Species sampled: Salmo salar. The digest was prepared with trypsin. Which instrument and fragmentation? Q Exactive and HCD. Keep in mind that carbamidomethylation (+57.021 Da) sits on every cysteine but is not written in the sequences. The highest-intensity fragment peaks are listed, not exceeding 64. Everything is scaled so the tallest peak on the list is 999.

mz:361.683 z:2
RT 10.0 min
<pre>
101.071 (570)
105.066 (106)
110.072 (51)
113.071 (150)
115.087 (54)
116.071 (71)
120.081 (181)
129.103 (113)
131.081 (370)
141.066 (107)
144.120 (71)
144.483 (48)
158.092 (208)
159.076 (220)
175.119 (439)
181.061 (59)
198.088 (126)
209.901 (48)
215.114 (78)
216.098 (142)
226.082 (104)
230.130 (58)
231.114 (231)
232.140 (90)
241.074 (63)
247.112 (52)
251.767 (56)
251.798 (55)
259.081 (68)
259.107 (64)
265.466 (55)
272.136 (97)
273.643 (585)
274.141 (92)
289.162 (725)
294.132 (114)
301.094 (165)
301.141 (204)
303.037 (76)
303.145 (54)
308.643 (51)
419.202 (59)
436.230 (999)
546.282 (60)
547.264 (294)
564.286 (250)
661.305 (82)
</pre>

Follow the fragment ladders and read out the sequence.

Precursor: m/z 361.683; charge: 2+; neutral mass: 721.351 Da.

y fragments, read from the C-terminus, starting with one water and one proton (19.018):
y1 175.119: +156.101 = R
y2 232.140: +57.021 = G
y3 289.162: +57.022 = G
y4 436.230: +147.068 = F
y5 564.286: +128.056 = Q
Gap between the last y ion and the whole peptide (MH+): 158.07 = perhaps A + S, or G + T (order unknown)

Sequence with mass gaps: [158.07]QFGGR.

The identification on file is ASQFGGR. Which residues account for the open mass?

158.07 = AS (calculated 158.069)
Calculated mass 721.351 Da; observed 721.351 Da.

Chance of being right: 99%
Fragment ions:
  101.071 immonium Q
  120.081 immonium F
  131.081 a2
  141.066 b2-H2O
  158.092 y1-NH3
  159.076 b2
  175.119 y1
  198.088 int. SQ-H2O
  215.114 y2-NH3
  216.098 int. SQ
  232.140 y2
  272.136 y3-NH3
  289.162 y3
  419.202 y4-NH3
  436.230 y4
  547.264 y5-NH3
  564.286 y5